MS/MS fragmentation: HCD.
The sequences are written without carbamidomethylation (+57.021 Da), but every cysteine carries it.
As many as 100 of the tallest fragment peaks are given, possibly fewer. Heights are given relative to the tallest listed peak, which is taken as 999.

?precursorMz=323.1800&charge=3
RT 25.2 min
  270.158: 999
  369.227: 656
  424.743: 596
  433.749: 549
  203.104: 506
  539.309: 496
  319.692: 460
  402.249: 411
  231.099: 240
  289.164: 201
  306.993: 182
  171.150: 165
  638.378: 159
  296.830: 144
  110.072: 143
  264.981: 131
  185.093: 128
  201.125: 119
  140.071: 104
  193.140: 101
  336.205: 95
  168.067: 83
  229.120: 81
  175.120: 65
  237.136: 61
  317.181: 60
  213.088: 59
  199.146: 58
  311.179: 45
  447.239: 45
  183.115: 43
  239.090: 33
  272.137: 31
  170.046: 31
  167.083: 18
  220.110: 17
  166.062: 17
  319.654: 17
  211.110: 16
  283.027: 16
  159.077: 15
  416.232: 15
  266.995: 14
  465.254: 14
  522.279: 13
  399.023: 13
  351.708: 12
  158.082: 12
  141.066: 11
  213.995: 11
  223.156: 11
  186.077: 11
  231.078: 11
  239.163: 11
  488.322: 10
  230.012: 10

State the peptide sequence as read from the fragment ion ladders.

Given a precursor m/z of 323.1800 and a charge of 3+, the neutral mass equals 966.518 Da.

y series | from C-terminus | start H2O + H+ (19.018):
y1 175.120: +156.102 = R
y2 289.164: +114.044 = N
y3 402.249: +113.085 = L/I
y4 539.309: +137.060 = H
y5 638.378: +99.069 = V
Last y ion to whole peptide (MH+): 329.15 = an unread stretch

From these steps alone: {329.15}VHLNR. L is written for L/I.

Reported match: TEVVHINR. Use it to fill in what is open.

329.15: TEV, 329.159 by calculation
The whole peptide comes to 966.525 Da, against 966.518 measured.

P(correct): 90%
Identified fragments: imm(H) 110.07, int(VV-CO) 171.15, y1 175.12, int(VV) 199.15, int(EV-CO) 201.13, a2 203.10, int(EV-H2O) 211.11, b2-H2O 213.09, int(EV) 229.12, b2 231.10, int(VH) 237.14, y4++ 270.16, y2-NH3 272.14, y2 289.16, y5-NH3++ 311.18, p-H2O+++ 317.18, y5++ 319.69, int(VVH) 336.21, y6++ 369.23, y3 402.25, y7-H2O++ 424.74, y7++ 433.75, y4-NH3 522.28, y4 539.31, y5 638.38